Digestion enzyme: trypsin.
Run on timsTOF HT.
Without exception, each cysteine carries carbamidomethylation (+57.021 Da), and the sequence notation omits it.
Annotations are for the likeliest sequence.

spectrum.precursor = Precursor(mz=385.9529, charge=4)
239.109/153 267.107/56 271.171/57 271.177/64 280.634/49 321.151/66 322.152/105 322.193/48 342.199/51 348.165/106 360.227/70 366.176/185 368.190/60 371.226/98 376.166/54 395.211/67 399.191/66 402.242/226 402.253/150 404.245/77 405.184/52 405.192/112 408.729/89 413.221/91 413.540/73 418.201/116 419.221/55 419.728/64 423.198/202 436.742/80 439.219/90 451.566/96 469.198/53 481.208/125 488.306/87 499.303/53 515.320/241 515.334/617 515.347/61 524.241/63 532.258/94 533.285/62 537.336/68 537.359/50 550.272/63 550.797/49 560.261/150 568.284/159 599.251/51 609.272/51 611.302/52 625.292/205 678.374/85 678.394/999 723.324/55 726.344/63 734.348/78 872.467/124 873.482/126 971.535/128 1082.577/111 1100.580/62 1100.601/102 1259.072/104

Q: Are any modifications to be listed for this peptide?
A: None.

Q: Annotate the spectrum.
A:
| m/z | ion |
|---|---|
| 678.394 | y5 |
| 515.334 | y4 |
| 402.242 | y3 |
| 423.198 | b4-H2O |
| 366.176 | int. HEV |
| 971.535 | y8 |
| 872.467 | y7 |
| 1082.577 | y9-H2O |
| 348.165 | int. HEV-H2O |
| 413.221 | y10+++ |
| 436.742 | y7++ |
| 271.177 | y2-NH3 |
| 726.344 | b7 |
| 1100.580 | y9 |
| 550.797 | y9++ |

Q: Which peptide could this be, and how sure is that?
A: TTTHEVGHYLNLR
Confidence: confident

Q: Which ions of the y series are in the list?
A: y3, y4, y5, y7, y8, y9 and y10.

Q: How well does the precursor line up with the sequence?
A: The expected m/z is 385.9521, making the error +2.0 ppm.

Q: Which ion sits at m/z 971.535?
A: The identity of the m/z 971.535 peak is y8: the last 8 residues (VGHYLNLR), charge 1+.